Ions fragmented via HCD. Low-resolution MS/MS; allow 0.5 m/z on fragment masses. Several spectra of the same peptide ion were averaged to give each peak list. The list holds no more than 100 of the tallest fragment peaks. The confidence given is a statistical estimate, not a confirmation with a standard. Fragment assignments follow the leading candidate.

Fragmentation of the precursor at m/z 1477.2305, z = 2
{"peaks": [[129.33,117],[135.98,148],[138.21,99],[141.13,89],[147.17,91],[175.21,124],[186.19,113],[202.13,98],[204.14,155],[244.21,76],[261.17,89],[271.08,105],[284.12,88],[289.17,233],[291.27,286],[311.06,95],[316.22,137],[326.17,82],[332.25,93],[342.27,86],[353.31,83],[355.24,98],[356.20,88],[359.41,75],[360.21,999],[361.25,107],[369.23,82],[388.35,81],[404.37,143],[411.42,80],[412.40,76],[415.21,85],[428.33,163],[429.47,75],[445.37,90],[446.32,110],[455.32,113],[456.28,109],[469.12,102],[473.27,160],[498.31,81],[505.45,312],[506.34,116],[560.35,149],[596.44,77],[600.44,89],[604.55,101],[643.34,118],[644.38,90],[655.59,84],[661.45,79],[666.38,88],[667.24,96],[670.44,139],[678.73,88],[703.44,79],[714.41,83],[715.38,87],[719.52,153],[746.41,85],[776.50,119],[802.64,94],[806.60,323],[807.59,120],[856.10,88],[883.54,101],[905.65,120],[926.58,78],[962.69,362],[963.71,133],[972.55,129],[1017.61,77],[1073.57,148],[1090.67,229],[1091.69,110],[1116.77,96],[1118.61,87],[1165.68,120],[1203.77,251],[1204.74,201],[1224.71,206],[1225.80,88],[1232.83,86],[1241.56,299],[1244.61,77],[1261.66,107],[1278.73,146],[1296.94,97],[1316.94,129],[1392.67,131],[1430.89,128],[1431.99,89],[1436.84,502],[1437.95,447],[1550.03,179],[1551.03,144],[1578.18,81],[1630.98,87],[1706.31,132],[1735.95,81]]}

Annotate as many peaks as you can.
147.17 y1 or a2; 175.21 b2; 186.19 y2-18; 204.14 y2; 261.17 a3; 289.17 b3; 291.27 y3; 332.25 a4; 342.27 b4-18; 360.21 b4; 361.25 b4 iso1; 404.37 y4; 445.37 a5; 455.32 b5-18; 473.27 b5; 505.45 y5; 506.34 y5 iso1; 604.55 y6; 714.41 b8; 719.52 y7; 806.60 y8; 807.59 y8 iso1; 905.65 y9; 962.69 y10; 963.71 y10 iso1; 1090.67 y11; 1091.69 y11 iso1; 1203.77 y12; 1204.74 y12 iso1; 1316.94 y13; 1430.89 y14; 1431.99 y14 iso1

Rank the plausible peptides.
1. SSNAIPSGNGFTDQFNIIQGVSDVTISGK | 0.99

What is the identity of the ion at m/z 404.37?
m/z 404.37 represents y4, namely the last 4 residues (ISGK), charge 1+.

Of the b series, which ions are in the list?
b2, b3, b4, b5 and b8.

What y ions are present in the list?
y2, y3, y4, y5, y6, y7, y8, y9, y10, y11, y12, y13 and y14.